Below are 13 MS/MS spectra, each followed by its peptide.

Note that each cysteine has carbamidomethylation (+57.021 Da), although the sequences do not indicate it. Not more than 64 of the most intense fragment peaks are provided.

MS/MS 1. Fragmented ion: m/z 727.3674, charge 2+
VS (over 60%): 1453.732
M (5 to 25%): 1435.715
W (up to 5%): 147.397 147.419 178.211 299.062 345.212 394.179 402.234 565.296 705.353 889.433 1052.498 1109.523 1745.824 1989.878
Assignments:
  345.212 y3
  402.234 y4
  565.296 y5
  889.433 b7
  1052.498 b8
  1109.523 b9
  1453.732 p
Best candidate: REPEYTLYGPTK
Conf.: high, 90%

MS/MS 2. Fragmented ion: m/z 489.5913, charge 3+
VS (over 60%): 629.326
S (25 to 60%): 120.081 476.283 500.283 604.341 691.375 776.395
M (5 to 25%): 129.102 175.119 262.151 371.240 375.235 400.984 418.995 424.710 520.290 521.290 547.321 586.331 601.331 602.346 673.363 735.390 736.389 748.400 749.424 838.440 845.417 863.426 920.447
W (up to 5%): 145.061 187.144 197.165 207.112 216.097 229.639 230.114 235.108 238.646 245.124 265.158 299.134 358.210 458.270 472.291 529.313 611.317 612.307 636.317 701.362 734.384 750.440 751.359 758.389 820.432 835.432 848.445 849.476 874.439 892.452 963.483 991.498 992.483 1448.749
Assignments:
  120.081 Imm-F
  145.061 int(SG)
  175.119 y1
  207.112 int(FS-CO)
  216.097 int(SGA)
  229.639 y4-H2O 2+
  230.114 int(GAT)
  235.108 int(FS)
  238.646 y4 2+
  245.124 y2-NH3
  262.151 y2
  265.158 y5-H2O 2+
  358.210 y3-NH3
  371.240 b3
  375.235 y3
  458.270 y4-H2O
  472.291 a4
  476.283 y4
  500.283 b4
  529.313 y5-H2O
  547.321 y5
  586.331 y6-H2O
  601.331 a5
  604.341 y6
  611.317 b5-H2O
  629.326 b5
  673.363 y7-H2O
  691.375 y7
  748.400 a6
  758.389 b6-H2O
  776.395 b6
  820.432 y8-H2O
  835.432 a7
  838.440 y8
  845.417 b7-H2O
  863.426 b7
  892.452 a8
  920.447 b8
Best candidate: RTLEEFSGATISR
Conf.: very high, 99%

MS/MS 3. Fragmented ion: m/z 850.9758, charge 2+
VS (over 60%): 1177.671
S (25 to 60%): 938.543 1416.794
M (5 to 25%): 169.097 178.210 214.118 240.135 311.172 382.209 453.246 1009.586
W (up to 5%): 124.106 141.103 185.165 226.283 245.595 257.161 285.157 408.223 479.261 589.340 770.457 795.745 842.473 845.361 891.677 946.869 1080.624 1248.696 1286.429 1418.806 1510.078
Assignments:
  141.103 int(AP-CO)
  169.097 int(AP)
  214.118 b3
  240.135 int(AAP)
  257.161 a4
  285.157 b4
  311.172 int(AAAP)
  382.209 b5
  408.223 int(PAAPA)
  453.246 b6
  479.261 int(PAAPAA)
  589.340 y13 2+
  770.457 y8
  842.473 p-NH3 2+
  938.543 y10
  1009.586 y11
  1080.624 y12
  1177.671 y13
  1248.696 y14
  1416.794 y16
Best candidate: AAAAPAAPAAPAPLAGVSAR
Conf.: high, 90%

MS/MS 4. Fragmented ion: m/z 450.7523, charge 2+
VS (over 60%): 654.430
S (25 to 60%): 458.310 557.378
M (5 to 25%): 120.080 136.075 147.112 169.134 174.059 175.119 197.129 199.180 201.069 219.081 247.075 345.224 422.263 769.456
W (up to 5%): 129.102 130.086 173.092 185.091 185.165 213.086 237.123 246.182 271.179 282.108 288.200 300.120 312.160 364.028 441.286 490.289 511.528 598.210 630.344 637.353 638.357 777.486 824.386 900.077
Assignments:
  169.134 int(PV-CO)
  175.119 y1
  185.091 int(DP-CO)
  197.129 int(PV)
  213.086 int(DP)
  219.081 a2
  247.075 b2
  271.179 y2-NH3
  288.200 y2
  345.224 y3
  441.286 y4-NH3
  458.310 y4
  557.378 y5
  654.430 y6
  769.456 y7
Best candidate: MDPVLGIR
Conf.: very high, 99%

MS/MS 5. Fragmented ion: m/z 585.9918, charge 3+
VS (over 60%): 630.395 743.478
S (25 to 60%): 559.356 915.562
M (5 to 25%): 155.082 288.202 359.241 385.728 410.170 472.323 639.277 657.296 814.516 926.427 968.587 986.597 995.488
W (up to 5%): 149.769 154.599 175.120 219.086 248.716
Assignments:
  155.082 int(GP)
  175.120 y1
  288.202 y2
  359.241 y3
  410.170 b5-H2O
  472.323 y4
  559.356 y5
  630.395 y6
  639.277 b8-H2O
  743.478 y7
  814.516 y8
  915.562 y9
  968.587 y10-H2O
  986.597 y10
  995.488 b12-H2O
Best candidate: DGPSAGATIATALASLALR
Conf.: very high, 99%

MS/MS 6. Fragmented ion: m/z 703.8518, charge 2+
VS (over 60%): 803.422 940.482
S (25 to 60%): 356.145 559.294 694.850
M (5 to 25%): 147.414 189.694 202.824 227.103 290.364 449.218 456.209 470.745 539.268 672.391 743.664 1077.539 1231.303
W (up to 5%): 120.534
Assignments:
  449.218 b4-H2O
  470.745 y8 2+
  539.268 y9 2+
  559.294 y5
  672.391 y6
  694.850 p-H2O 2+
  803.422 y7
  940.482 y8
  1077.539 y9
Best candidate: ESLHHMLAQGQR
Conf.: high, 90%

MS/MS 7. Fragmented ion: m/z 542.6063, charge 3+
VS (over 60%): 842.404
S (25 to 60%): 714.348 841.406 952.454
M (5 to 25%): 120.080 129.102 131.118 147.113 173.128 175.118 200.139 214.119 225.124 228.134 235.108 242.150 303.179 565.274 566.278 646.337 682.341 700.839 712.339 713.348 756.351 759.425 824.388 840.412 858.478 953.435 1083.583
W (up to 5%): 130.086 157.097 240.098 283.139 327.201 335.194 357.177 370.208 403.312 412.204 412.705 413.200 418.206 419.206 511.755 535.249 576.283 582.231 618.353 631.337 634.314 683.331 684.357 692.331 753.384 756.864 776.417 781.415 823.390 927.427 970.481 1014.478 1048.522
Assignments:
  129.102 a2
  130.086 y1-NH3
  147.113 y1
  157.097 b2
  335.194 y3
  370.208 b4
  682.341 y6
  753.384 y7
  776.417 y8-CH4SO
  823.390 y8-NH3
  840.412 y8
  1014.478 y10
Best candidate: GVVNIESSSASM[Oxidation]LSTK
Conf.: high, 90%

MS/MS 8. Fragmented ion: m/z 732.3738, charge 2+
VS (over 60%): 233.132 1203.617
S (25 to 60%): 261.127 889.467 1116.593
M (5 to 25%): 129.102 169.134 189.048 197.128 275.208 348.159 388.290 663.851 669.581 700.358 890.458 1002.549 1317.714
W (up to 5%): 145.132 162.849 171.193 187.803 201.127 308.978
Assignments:
  129.102 y1-H2O
  197.128 b2-CH4SO
  233.132 a2
  261.127 b2
  275.208 y2
  348.159 b3
  388.290 y3
  889.467 y7
  1002.549 y8
  1116.593 y9
  1203.617 y10
Best candidate: M[Oxidation]LSNINEEELKK
Conf.: very high, 99%

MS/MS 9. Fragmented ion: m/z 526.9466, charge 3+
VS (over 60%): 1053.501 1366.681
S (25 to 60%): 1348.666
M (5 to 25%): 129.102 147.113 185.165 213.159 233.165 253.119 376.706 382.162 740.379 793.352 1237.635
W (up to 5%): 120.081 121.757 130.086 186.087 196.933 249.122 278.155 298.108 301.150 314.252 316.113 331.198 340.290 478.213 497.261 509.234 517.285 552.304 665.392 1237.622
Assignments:
  129.102 y1-H2O
  130.086 y1-NH3
  147.113 y1
  185.165 a2
  213.159 b2
  316.113 int(EGE)
  517.285 y8-H2O 2+
  552.304 y4
  665.392 y5
  740.379 y12 2+
  1237.635 y10
  1348.666 y11-H2O
  1366.681 y11
Best candidate: VLEGEEEKLYLEK
Conf.: very high, 99%

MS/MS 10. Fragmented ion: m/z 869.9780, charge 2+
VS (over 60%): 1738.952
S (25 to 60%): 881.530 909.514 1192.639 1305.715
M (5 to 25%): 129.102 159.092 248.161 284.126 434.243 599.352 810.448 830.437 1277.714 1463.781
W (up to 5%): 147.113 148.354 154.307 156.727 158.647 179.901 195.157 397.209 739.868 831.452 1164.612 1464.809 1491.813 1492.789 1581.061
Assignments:
  129.102 y1-H2O
  147.113 y1
  159.092 Imm-W
  248.161 y2
  284.126 int(PGE)
  397.209 b7-NH3 2+
  434.243 y3
  599.352 b5
  810.448 b7
  830.437 y7
  909.514 b8
  1192.639 b11
  1277.714 a12
  1305.715 b12
  1491.813 b13
  1738.952 p
Best candidate: RVITEPNVPGEIWTK
Conf.: very high, 99%

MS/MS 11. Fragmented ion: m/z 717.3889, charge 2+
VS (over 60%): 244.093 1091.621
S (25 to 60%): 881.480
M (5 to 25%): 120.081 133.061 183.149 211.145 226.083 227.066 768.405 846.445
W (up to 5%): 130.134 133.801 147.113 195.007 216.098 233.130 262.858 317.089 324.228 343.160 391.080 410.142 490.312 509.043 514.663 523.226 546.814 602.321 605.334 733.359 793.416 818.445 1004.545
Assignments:
  147.113 y1
  183.149 int(PI-CO)
  211.145 int(PI)
  216.098 a2
  226.083 b2-H2O
  227.066 b2-NH3
  244.093 b2
  324.228 int(PIL)
  343.160 b3
  410.142 int(YDM)
  490.312 y4
  523.226 int(LYDM)
  602.321 int(PILYD)
  605.334 y5
  733.359 int(PILYDM)
  768.405 y6
  881.480 y7
  1091.621 y9
Best candidate: DQVPILYDMLVK
Conf.: very high, 99%

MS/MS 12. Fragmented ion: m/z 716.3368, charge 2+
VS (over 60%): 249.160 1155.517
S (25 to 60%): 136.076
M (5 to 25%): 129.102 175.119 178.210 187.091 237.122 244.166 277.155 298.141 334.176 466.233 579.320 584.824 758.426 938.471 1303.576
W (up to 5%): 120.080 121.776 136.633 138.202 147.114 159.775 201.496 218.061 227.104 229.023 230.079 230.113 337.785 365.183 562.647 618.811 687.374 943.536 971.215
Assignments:
  129.102 y1-H2O
  136.076 Imm-Y
  147.114 y1
  218.061 int(GC)
  249.160 a2
  277.155 b2
  334.176 b3
  365.183 y3
  466.233 y4
  579.320 y5
  938.471 y8
  1155.517 y10
Best candidate: YIGCMEVLTSMK
Conf.: very high, 99%

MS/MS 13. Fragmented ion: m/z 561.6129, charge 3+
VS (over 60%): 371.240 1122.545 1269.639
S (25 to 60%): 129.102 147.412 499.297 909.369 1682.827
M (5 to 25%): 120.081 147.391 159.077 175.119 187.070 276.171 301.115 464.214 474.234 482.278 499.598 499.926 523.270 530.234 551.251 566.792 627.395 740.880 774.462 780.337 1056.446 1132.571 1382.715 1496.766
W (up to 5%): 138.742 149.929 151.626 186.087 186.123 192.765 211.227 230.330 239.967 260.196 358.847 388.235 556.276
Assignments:
  120.081 Imm-F
  159.077 a2
  175.119 y1
  186.087 int(AN)
  186.123 y3 2+
  187.070 b2
  276.171 int(FK)
  301.115 b3
  371.240 y3
  482.278 y4-NH3
  499.297 y4
  523.270 y13 3+
  551.251 b5
  566.792 y9 2+
  627.395 y5
  774.462 y6
  780.337 b7
  909.369 b8
  1056.446 b9
  1132.571 y9
  1269.639 y10
  1382.715 y11
  1496.766 y12
  1682.827 p
Best candidate: DANLHNDEFKQPVR
Conf.: very high, 99%

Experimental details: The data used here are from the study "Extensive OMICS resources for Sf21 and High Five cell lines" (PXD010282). The study's record names Spodoptera frugiperda and Trichoplusia ni. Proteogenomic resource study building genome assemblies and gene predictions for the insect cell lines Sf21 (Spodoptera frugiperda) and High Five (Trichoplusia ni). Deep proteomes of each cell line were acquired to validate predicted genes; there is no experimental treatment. Proteolysis was carried out with trypsin. Where isotope peaks gave a fragment's charge, it was converted to its singly charged m/z.